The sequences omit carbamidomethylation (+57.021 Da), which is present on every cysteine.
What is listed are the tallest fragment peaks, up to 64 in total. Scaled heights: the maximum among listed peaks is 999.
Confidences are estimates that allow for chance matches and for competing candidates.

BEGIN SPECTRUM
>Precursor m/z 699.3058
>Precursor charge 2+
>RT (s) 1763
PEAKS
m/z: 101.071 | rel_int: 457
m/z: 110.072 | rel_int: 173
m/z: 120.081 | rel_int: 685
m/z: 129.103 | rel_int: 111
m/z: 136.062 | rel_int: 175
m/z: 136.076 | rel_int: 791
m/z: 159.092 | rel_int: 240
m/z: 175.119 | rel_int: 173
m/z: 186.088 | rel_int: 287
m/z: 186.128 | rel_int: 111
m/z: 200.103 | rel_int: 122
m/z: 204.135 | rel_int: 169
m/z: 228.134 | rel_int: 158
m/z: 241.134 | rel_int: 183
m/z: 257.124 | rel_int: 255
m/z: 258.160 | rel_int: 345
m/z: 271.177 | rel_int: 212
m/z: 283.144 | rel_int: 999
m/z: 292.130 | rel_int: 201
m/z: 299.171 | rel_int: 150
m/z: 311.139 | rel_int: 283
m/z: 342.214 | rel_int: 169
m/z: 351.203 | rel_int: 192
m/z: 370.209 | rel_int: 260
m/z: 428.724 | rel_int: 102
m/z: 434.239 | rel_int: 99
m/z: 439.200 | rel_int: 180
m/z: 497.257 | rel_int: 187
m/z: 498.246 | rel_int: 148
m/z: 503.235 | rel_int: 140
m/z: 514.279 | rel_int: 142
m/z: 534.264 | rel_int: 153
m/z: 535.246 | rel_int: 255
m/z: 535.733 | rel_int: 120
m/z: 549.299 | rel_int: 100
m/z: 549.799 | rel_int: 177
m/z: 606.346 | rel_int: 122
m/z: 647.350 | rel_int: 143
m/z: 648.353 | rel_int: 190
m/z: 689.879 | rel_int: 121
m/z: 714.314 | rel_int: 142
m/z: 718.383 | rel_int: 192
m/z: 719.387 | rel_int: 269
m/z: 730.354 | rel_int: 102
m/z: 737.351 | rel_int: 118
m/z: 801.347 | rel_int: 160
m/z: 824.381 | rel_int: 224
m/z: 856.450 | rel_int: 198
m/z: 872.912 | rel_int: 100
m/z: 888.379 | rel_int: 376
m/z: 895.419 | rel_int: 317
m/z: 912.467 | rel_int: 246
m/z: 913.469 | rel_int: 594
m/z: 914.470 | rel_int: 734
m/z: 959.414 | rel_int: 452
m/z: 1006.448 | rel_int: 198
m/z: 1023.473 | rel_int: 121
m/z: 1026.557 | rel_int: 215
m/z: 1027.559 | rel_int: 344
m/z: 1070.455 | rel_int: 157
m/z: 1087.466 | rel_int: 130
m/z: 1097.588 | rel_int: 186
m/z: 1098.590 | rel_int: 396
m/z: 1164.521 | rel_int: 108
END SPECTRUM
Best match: FYQASSSEM(ox)FGK
ID confidence: 0.99
PTMs: oxidation on M9
Chemical formula: C62H88N14O21S
Matched intensity: 41%
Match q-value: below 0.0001
Protein: GDP-mannose 4,6-dehydratase (gmd, Q0RP29)
Position in protein: 157-168
Taxon: Frankia alni
Neutral mass: 1396.597 Da
Peaks accounted for: y2 = 204.135 | y3 = 351.203 | y6 = 714.314 | y7 = 801.347 | y8 = 888.379 | y9 = 959.414 | y10 = 1087.466 | b2 = 311.139 | b3 = 439.200 | y1-H2O = 129.103 | y4-CH4SO = 434.239 | y7-CH4SO = 737.351 | y8-CH4SO = 824.381 | y9-CH4SO = 895.419 | y10-CH4SO = 1023.473 | y10-NH3 = 1070.455 | y10-NH3^2+ = 535.733 | a2 = 283.144 | imm Q = 101.071 | imm F = 120.081 | imm Y = 136.076
Likely interfering peptide: GGAIALGHALGGSGTR (2+), giving y1 = 175.119 | b3 = 186.088 | b4 = 299.171 | b5 = 370.209 | y6 = 534.264 | y7 = 647.350 | y8 = 718.383 | y10 = 912.467

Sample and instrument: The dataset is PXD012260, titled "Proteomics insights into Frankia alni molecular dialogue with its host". Organism(s): Frankia alni ACN14a. Experimental condition: strain: ACN14a. Protein cleavage by trypsin. Instrument | Q Exactive.